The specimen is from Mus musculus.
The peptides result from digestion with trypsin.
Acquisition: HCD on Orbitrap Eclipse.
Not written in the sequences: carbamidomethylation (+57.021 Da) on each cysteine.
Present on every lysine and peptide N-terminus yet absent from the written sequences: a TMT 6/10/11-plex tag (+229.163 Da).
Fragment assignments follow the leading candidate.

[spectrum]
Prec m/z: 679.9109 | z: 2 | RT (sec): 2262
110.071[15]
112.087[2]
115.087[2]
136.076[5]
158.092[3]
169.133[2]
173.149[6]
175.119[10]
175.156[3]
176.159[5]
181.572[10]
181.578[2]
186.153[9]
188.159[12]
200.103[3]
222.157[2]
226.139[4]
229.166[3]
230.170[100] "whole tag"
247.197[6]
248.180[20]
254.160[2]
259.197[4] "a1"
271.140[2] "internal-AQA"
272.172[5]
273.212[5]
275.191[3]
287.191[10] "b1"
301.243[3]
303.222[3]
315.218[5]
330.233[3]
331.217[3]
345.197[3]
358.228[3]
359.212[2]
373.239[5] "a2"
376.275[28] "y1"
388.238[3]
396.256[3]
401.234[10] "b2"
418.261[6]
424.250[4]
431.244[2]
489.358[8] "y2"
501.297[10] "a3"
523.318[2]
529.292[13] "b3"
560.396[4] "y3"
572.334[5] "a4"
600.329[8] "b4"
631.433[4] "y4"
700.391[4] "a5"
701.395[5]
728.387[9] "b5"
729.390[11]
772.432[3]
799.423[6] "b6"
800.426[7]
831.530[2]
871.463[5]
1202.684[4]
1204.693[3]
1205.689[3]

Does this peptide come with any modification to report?
Nope.

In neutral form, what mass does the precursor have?
With 1.00728 as the proton mass, (m/z − 1.00728) × 2 = 1357.807 Da.

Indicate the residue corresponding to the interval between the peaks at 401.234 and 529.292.
The difference is 128.058, which corresponds to glutamine (Q), residue mass 128.059.

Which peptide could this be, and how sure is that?
GNQAQAALK, confident, 99%

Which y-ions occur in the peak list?
y1, y2, y3 and y4.

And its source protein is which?
Protein PRRC2C (Prrc2c, Q3TLH4), residues 2748 to 2756.